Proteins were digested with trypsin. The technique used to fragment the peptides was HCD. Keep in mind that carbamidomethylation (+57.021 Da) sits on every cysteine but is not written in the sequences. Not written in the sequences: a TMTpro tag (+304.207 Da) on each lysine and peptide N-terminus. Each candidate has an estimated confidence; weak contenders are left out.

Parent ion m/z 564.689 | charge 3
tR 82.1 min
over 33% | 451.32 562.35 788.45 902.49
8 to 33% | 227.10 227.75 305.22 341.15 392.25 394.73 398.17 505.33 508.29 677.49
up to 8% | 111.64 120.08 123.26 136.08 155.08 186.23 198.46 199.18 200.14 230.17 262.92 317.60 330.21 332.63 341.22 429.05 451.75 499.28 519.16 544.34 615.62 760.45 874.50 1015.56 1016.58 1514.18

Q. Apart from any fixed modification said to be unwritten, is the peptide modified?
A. None.

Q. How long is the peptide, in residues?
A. A total of 10 residues.

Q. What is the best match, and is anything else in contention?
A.
1) SLGPENLLLK: 0.99

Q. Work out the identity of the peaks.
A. int. GP at 155.08 | int. PE at 227.10 | tag ion at 305.22 | int. PEN at 341.15 | int. NLL at 341.22 | b1 at 392.25 | int. GPEN at 398.17 | y1 at 451.32 | b2 at 505.33 | b3-H2O at 544.34 | b3 at 562.35 | y3 at 677.49 | a5 at 760.45 | b5 at 788.45 | a6 at 874.50 | b6 at 902.49

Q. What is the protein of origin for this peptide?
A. Phospholipid-transporting ATPase IG (ATP11C, Q8NB49), residues 241 to 250.

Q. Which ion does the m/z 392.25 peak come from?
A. Ion b1 is the peak at m/z 392.25: the first residue (S), charge 1+.